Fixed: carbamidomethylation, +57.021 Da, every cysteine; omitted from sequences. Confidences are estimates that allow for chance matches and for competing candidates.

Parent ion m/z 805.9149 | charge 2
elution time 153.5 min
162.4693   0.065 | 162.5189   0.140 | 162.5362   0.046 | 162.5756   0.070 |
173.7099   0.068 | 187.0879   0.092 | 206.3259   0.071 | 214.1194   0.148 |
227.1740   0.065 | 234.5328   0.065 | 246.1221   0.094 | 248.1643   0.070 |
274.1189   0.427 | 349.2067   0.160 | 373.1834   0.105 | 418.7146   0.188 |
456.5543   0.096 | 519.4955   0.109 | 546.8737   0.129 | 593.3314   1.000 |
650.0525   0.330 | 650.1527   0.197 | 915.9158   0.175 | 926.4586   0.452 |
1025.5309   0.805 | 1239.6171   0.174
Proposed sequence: SWVNVVAFDPFTTK (prob. 0.99)
Elemental formula: C77H111N17O21
Cleavages seen: 7 of 13
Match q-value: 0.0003
From protein: WD repeat-containing protein 20 (LOC113114654, A0A6P6QVF6)
Position in protein: 333-346
Observed mass: 1609.815 Da
Labelled peaks: 214.1194 = internal VN, 246.1221 = a(2), 248.1643 = y(2), 274.1189 = b(2), 349.2067 = y(3), 373.1834 = b(3), 593.3314 = y(5), 926.4586 = y(8), 1025.5309 = y(9)

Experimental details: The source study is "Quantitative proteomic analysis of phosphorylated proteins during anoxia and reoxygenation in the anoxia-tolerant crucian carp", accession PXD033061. The analysed material came from Carassius carassius. The sample: material: brain; extract: phosphopeptides (TiO2 enrichment). Enzymatic digestion was performed using trypsin. The instrument was Q Exactive.